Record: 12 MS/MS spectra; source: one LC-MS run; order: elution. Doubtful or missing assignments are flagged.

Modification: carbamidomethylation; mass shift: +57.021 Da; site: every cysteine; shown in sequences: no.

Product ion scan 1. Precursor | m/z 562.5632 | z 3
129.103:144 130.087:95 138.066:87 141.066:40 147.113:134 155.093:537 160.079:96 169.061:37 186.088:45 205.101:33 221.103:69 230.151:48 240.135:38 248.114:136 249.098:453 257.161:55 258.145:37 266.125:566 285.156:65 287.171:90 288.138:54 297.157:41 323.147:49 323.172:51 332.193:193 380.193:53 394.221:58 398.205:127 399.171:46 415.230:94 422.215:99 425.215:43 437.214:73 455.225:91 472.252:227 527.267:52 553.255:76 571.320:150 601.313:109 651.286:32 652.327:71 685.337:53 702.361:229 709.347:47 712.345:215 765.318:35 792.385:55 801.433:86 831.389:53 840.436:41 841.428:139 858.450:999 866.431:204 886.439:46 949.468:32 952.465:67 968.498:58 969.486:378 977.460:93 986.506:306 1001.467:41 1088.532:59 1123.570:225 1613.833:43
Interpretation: MTGDSEDGKNDDVM[Oxidation]R - tentative, 60%; alternatively another sequence or form - tentative, 40%
Ions assigned: y5 = 651.286, y6 = 765.318, y4-CH4SO = 472.252, y8-CH4SO = 886.439, y9-CH4SO = 1001.467, a2 = 205.101

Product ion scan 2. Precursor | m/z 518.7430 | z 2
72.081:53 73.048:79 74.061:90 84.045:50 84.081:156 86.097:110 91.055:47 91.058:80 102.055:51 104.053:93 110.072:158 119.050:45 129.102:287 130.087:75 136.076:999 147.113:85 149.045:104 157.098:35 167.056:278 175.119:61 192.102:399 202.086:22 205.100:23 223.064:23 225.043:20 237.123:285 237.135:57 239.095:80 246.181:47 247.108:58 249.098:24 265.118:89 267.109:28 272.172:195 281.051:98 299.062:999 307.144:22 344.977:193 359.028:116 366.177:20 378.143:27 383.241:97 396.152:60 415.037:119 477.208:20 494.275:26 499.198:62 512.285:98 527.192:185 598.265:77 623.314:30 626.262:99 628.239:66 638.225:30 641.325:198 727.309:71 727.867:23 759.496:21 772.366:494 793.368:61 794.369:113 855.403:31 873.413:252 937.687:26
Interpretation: YTMEEHVK - confident, 99%
Mods: none
Error: +1.8 ppm
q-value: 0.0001
Ions assigned: y1 = 147.113, y2 = 246.181, y3 = 383.241, y4 = 512.285, y5 = 641.325, y6 = 772.366, y7 = 873.413, b2 = 265.118, y1-H2O = 129.102, y1-NH3 = 130.087, y4-H2O = 494.275, y5-H2O = 623.314, y7-H2O = 855.403, b2-H2O = 247.108, a2 = 237.123, HV internal = 237.135, EH-H2O internal = 249.098, EH internal = 267.109, EHV internal = 366.177, EEH-H2O internal = 378.143, EEH internal = 396.152, MEEH internal = 527.192, imm(V) = 72.081, imm(T) = 74.061, imm(E-H2O) = 84.045, imm(K-NH3) = 84.081, imm(E) = 102.055, imm(M) = 104.053, imm(H) = 110.072, imm(Y) = 136.076

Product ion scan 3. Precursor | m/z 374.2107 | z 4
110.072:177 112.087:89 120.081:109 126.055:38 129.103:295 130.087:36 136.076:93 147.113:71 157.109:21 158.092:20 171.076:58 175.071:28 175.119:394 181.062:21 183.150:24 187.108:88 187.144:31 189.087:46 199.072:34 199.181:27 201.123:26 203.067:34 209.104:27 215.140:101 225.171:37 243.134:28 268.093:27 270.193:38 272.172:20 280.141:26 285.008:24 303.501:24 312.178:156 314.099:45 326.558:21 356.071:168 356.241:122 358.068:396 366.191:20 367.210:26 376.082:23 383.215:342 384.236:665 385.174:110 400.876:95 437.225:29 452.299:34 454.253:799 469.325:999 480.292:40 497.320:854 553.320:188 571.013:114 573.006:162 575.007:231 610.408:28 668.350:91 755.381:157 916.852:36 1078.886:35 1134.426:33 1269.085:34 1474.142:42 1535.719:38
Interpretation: RLNLLESDVAAHR - confident, 99%
Mods: none
Error: +1.8 ppm
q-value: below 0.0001
Ions assigned: y1 = 175.119, y2 = 312.178, y3 = 383.215, y4 = 454.253, y5 = 553.320, y6 = 668.350, y7 = 755.381, b2 = 270.193, b3 = 384.236, b4 = 497.320, b5 = 610.408, y1-H2O = 157.109, y1-NH3 = 158.092, y3-NH3 = 366.191, y4-NH3 = 437.225, b3-NH3 = 367.210, b4-NH3 = 480.292, a3 = 356.241, a4 = 469.325, SD-CO internal = 175.071, SD internal = 203.067, AH internal = 209.104, LE-CO internal = 215.140, LE internal = 243.134, AAH internal = 280.141, imm(H) = 110.072, imm(R-NH3) = 112.087

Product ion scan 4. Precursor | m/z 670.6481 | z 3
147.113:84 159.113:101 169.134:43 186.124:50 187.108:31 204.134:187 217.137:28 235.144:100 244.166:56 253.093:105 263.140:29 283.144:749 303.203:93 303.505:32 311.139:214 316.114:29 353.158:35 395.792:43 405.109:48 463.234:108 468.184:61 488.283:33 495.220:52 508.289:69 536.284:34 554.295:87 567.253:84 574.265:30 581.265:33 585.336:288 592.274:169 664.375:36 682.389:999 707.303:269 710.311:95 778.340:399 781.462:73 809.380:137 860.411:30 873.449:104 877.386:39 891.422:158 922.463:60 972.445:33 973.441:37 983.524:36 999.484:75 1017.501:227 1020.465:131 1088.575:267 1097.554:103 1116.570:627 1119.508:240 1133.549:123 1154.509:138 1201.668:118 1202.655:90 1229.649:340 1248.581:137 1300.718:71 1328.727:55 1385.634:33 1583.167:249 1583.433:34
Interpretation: FYVSQHDLEIADECVGK - confident, 99%
Mods: only the fixed ones
Error: +1.2 ppm
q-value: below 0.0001
Ions assigned: y1 = 147.113, y2 = 204.134, y3 = 303.203, y4 = 463.234, y5 = 592.274, y6 = 707.303, y7 = 778.340, y8 = 891.422, y9 = 1020.465, y10 = 1133.549, y11 = 1248.581, y12 = 1385.634, b2 = 311.139, b7 = 877.386, b9 = 1119.508, y2-H2O = 186.124, y2-NH3 = 187.108, y5-H2O = 574.265, b8-NH3 = 973.441, a2 = 283.144, ADE internal = 316.114, SQH internal = 353.158, DEC internal = 405.109, SQHD internal = 468.184, HDLE internal = 495.220
Another precursor seems to contribute: VYELRPDGSVIVPPGGNLK, 3+, precursor 670.71. Ions: b2 = 263.140, y5 = 488.283, y6 = 585.336, y7 = 682.389, y8 = 781.462, b7 = 873.449, b9 = 1017.501, b10 = 1116.570, b11 = 1229.649, b12 = 1328.727

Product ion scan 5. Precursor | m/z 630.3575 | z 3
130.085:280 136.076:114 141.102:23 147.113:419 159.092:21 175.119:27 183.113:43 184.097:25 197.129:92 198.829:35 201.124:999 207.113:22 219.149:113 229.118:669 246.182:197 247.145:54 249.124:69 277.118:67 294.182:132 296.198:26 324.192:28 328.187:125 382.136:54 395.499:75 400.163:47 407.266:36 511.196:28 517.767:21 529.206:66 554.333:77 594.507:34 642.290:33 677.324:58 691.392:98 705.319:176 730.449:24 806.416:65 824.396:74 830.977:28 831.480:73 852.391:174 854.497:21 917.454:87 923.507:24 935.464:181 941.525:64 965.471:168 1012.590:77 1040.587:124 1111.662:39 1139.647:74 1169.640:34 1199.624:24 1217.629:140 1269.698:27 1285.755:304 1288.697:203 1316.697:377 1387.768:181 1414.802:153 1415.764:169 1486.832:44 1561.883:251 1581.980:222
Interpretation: DLVFEGPFVRPVTSVVK - fairly confident, 90%
Mods: none
Error: +2.6 ppm
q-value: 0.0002
Ions assigned: y1 = 147.113, y2 = 246.182, y12 = 1285.755, y13 = 1414.802, y14 = 1561.883, y15++ = 830.977, b2 = 229.118, b3 = 328.187, y1-NH3 = 130.085, a2 = 201.124, PV internal = 197.129, VF-CO internal = 219.149, VF internal = 247.145, FE-CO internal = 249.124, FE internal = 277.118

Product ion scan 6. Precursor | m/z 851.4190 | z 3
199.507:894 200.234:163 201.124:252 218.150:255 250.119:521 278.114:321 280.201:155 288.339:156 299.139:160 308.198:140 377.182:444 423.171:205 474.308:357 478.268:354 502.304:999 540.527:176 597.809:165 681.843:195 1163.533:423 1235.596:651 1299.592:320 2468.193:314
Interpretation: NYVFDIPPPPIPPTEM[Oxidation]YSPYAK - tentative, 60%; alternatively another sequence or form - tentative, 40%
Ions assigned: y2 = 218.150, y4 = 478.268, y11 = 1299.592, b2 = 278.114, b3 = 377.182, y2-NH3 = 201.124, y11-CH4SO = 1235.596, a2 = 250.119, IPP internal = 308.198, PPPPI internal = 502.304

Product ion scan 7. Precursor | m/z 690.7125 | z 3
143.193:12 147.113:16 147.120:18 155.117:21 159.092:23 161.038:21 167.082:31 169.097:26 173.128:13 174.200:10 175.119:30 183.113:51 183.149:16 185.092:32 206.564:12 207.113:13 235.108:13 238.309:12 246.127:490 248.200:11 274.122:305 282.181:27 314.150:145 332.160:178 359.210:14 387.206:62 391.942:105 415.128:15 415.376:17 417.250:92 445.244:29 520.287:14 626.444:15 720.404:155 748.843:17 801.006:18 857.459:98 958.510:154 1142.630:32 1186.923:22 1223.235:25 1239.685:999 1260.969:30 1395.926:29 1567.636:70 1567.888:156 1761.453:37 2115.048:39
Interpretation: CLIPSFIPAITHPLTYAR - fairly confident, 90%
Mods: only the fixed ones
Error: +1.2 ppm
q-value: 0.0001
Ions assigned: y1 = 175.119, y6 = 720.404, y7 = 857.459, y8 = 958.510, y10 = 1142.630, y11 = 1239.685, b2 = 274.122, b3 = 387.206, a2 = 246.127, a3 = 359.210, PS-H2O internal = 167.082, PA internal = 169.097, PS internal = 185.092, SF-CO internal = 207.113, SF internal = 235.108, IPA internal = 282.181, PSF-H2O internal = 314.150, PSF internal = 332.160, IPSF internal = 445.244, PAITH internal = 520.287

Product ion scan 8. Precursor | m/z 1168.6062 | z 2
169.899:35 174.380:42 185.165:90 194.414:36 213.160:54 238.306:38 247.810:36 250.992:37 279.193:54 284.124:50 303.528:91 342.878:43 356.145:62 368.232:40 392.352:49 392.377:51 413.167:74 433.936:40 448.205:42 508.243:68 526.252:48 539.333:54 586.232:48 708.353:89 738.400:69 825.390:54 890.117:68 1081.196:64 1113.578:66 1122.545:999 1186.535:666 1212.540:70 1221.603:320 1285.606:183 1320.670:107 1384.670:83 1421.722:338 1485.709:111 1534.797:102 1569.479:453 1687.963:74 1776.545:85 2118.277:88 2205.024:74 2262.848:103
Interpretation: IVLGPEELTVVPTMM[Oxidation]YCVIR - tentative, 50%; alternatively IVLGPEELTVVPTM[Oxidation]MYCVIR - tentative, 40%
Positional isomers that this scan does not fully resolve.
Ions assigned, assuming the first: y9 = 1186.535, y10 = 1285.606, y11 = 1384.670, y12 = 1485.709, b2 = 213.160, b7 = 738.400, y9-CH4SO = 1122.545, y10-CH4SO = 1221.603, y11-CH4SO = 1320.670, y12-CH4SO = 1421.722, y13-CH4SO = 1534.797, a2 = 185.165, GPE internal = 284.124, PEE internal = 356.145, GPEE internal = 413.167

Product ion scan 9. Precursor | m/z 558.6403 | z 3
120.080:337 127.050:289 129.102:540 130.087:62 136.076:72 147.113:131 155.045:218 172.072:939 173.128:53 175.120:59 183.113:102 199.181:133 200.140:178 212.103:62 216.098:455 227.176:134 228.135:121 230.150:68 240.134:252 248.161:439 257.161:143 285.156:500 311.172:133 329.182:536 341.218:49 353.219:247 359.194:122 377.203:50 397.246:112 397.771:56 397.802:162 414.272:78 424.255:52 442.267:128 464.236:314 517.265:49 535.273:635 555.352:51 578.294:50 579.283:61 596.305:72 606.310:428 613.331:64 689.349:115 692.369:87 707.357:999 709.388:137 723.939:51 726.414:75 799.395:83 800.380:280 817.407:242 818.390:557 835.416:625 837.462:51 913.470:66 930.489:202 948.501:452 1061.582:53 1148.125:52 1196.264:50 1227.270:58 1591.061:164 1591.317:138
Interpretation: GNLLTNLLQTAASETK - confident, 99%
Mods: none
Error: -0.3 ppm
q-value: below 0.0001
Ions assigned: y1 = 147.113, y2 = 248.161, y3 = 377.203, y4 = 464.236, y5 = 535.273, y6 = 606.310, y7 = 707.357, y8 = 835.416, y9 = 948.501, y10 = 1061.582, b2 = 172.072, b3 = 285.156, b6 = 613.331, b7 = 726.414, y1-H2O = 129.102, y1-NH3 = 130.087, y2-H2O = 230.150, y3-H2O = 359.194, y5-H2O = 517.265, y7-H2O = 689.349, y8-H2O = 817.407, y8-NH3 = 818.390, y9-H2O = 930.489, b2-NH3 = 155.045, b6-NH3 = 596.305, b7-NH3 = 709.388, a3 = 257.161, precursor++ = 837.462, LL-CO internal = 199.181, NL-CO internal = 200.140, TN internal = 216.098, LL internal = 227.176, NL internal = 228.135, LTN-H2O internal = 311.172, LTN internal = 329.182, NLL internal = 341.218, NLLT internal = 442.267

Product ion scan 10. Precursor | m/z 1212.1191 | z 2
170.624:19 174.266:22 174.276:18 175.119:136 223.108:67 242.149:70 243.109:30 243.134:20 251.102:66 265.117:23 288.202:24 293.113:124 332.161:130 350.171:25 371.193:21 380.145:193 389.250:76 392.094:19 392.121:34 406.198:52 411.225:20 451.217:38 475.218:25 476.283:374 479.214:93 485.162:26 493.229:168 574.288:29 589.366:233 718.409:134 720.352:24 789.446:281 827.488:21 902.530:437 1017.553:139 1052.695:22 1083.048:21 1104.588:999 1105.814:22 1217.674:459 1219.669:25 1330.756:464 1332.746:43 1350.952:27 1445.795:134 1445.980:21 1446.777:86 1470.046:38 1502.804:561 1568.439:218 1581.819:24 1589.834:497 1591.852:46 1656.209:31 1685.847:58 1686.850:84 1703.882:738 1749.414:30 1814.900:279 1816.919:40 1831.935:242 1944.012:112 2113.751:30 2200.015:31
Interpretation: VSYELQNSGDLISDIAEISTIR - confident, 99%
Mods: none
Error: +0.4 ppm
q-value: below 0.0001
Ions assigned: y1 = 175.119, y2 = 288.202, y3 = 389.250, y4 = 476.283, y5 = 589.366, y6 = 718.409, y7 = 789.446, y8 = 902.530, y9 = 1017.553, y10 = 1104.588, y11 = 1217.674, y12 = 1330.756, y13 = 1445.795, y14 = 1502.804, y15 = 1589.834, y16 = 1703.882, y17 = 1831.935, b3 = 350.171, b4 = 479.214, b6 = 720.352, y16-NH3 = 1686.850, y17-NH3 = 1814.900, b3-H2O = 332.161, b5-H2O = 574.288, a4 = 451.217, SY-CO internal = 223.108, LQ internal = 242.149, QN internal = 243.109, EL internal = 243.134, SY internal = 251.102, YE-CO internal = 265.117, YE internal = 293.113, ELQ internal = 371.193, SYE internal = 380.145, YEL internal = 406.198, SYEL internal = 493.229

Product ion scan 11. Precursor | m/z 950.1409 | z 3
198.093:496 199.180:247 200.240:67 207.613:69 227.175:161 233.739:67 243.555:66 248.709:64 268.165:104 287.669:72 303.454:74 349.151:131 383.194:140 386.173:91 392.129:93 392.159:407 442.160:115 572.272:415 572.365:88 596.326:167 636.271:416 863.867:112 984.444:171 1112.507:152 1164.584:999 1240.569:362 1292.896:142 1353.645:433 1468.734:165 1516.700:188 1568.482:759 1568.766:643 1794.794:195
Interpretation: LLGQYLVPAVDYYIQQSDADNHAVR - fairly confident, 90%
Mods: none
Error: -6.4 ppm
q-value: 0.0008
Ions assigned: y5 = 596.326, y9 = 984.444, y10 = 1112.507, y11 = 1240.569, y12 = 1353.645, y13 = 1516.700, y15 = 1794.794, b2 = 227.175, a2 = 199.180, VPA internal = 268.165, GQY internal = 349.151, PAVD internal = 383.194, DYY internal = 442.160

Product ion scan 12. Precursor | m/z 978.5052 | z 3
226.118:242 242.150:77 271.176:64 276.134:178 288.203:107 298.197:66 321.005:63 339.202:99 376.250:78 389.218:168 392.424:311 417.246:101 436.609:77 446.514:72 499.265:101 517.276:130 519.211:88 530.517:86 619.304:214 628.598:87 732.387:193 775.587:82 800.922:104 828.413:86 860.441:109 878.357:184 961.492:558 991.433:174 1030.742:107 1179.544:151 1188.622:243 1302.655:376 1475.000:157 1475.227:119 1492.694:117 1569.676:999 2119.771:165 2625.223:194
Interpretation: QFIQPIVNEFQSSINNLTQLSDEIR - fairly confident, 90%
Mods: none
Error: +0.2 ppm
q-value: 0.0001
Ions assigned: y2 = 288.203, y3 = 417.246, y5 = 619.304, y6 = 732.387, y7 = 860.441, y8 = 961.492, y10 = 1188.622, y11 = 1302.655, b2 = 276.134, b3 = 389.218, b4 = 517.276, y2-NH3 = 271.176, b4-H2O = 499.265, IQP internal = 339.202

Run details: The sample comes from Schistosoma mansoni. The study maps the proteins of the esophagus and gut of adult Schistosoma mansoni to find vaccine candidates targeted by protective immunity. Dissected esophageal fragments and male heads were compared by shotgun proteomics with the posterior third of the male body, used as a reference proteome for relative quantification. Adult worms perfused from mice at 45 days, fixed in RNAlater, microdissected; sonicated, RapiGest denaturation, reduction/alkylation, trypsin digestion; nano-LC-MS/MS DDA on Q Exactive HF, Orbitrap Fusion (CID/HCD) or Q Exactive (geLC). Recorded for this sample: material: esophageal fragment; time: adult, 45 days after mouse infection. The protein sample was treated with trypsin for digestion.